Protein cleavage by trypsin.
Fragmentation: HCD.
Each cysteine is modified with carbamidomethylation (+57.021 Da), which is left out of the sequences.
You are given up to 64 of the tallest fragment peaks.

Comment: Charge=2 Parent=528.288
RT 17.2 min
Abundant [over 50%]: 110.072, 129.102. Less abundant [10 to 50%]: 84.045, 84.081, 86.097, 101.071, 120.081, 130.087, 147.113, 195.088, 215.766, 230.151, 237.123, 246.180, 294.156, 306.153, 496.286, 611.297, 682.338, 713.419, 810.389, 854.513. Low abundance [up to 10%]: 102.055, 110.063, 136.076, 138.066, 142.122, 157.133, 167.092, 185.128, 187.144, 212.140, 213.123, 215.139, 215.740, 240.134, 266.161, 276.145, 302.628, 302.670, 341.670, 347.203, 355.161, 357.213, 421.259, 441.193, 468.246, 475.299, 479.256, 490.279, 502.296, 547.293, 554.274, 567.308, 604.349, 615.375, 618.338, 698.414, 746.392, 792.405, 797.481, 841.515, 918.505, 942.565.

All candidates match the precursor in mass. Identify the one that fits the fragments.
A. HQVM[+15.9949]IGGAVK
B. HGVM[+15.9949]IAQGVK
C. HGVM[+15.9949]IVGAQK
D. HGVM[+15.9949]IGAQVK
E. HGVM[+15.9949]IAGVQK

D - HGVM[+15.9949]IGAQVK. b and y ions with a match: 6 for A, 10 for B, 8 for C, 14 for D and 10 for E.

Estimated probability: 99%
Assigned peaks: imm(Q-NH3) = 84.045, imm(K-NH3) = 84.081, imm(L/I) = 86.097, imm(Q) = 101.071, imm(H) = 110.072, y1-H2O = 129.102, y1-NH3 = 130.087, y1 = 147.113, a2 = 167.092, b2 = 195.088, y2 = 246.180, a3 = 266.161, b3-H2O = 276.145, b3 = 294.156, b6^2 = 306.153, b7^2 = 341.670, y3-NH3 = 357.213, b4 = 441.193, b5-CH4SO = 490.279, precursor-CH4SO^2 = 496.286, y5 = 502.296, b5 = 554.274, b6 = 611.297, y6 = 615.375, b7-CH4SO = 618.338, b7 = 682.338, y7-CH4SO = 698.414, b8-CH4SO = 746.392, y8-CH4SO = 797.481, b8 = 810.389, y9-CH4SO = 854.513, y9 = 918.505